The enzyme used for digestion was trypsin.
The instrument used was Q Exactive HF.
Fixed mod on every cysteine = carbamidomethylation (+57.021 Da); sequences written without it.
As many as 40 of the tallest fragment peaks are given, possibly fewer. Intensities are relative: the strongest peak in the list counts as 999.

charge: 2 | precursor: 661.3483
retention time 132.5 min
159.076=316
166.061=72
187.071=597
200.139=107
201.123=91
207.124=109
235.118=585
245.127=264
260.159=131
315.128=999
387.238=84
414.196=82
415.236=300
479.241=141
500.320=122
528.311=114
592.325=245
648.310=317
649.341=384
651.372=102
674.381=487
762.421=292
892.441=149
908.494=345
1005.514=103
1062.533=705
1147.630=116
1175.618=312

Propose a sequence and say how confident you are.
1. GEQVPHPFIGIQ	99%

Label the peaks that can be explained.
| m/z | ion |
|---|---|
| 315.128 | b(3) |
| 1062.533 | b(10) |
| 187.071 | b(2) |
| 235.118 | int PH |
| 674.381 | y(6) |
| 649.341 | int PHPFIG |
| 908.494 | y(8) |
| 648.310 | b(6) |
| 159.076 | a(2) |
| 1175.618 | b(11) |
| 415.236 | int PFIG |
| 245.127 | int PF |
| 592.325 | int PHPFI |
| 479.241 | int PHPF |
| 260.159 | y(2) |
| 207.124 | int PH-CO |
| 1005.514 | b(9) |
| 414.196 | b(4) |

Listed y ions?
y2, y6 and y8.

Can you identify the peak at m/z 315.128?
m/z: 315.128 | Ion: b(3) | Description: the first 3 residues (GEQ), charge 1+

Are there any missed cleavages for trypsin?
None.

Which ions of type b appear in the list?
b2, b3, b4, b6, b9, b10 and b11.